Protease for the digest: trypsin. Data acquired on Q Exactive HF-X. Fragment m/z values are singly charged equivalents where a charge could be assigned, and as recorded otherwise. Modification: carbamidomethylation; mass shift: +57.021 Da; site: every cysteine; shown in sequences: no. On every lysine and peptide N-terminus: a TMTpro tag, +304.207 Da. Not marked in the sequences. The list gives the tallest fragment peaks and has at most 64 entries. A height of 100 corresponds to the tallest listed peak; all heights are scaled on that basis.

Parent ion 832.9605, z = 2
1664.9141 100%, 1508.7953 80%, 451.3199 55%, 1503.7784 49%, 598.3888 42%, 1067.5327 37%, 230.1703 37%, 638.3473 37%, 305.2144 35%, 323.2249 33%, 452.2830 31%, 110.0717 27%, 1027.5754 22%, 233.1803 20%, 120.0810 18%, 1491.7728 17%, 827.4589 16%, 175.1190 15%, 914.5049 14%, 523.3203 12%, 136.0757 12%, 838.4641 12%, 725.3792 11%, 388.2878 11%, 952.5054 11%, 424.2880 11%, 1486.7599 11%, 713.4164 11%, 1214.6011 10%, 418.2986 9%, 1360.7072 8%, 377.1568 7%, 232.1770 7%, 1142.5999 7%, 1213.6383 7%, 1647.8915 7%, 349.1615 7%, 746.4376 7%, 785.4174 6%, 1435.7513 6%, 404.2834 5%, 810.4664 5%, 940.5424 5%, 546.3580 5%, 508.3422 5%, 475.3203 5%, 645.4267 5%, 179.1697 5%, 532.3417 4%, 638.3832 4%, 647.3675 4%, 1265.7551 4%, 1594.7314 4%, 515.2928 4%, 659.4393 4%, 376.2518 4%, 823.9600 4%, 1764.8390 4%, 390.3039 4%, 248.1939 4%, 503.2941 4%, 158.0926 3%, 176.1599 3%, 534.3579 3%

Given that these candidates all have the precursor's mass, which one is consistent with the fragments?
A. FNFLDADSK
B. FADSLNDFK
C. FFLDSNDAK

Candidate B. Number of matched b and y ions: 4 for A, 16 for B and 7 for C.

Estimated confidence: very high, 99%
Ions assigned:
451.3199 → y1 +K
598.3888 → y2 +F
713.4164 → y3 +D
827.4589 → y4 +N
940.5424 → y5 +L
1027.5754 → y6 +S
1142.5999 → y7 +D
1213.6383 → y8 +A
452.2830 → b1 +F
523.3203 → b2 +A
638.3473 → b3 +D
725.3792 → b4 +S
838.4641 → b5 +L
952.5054 → b6 +N
1067.5327 → b7 +D
1214.6011 → b8 +F
424.2880 → a1
810.4664 → a5
823.9600 → p-H2O^2+
1664.9141 → p
120.0810 → Imm-F
305.2144 → cleaved tag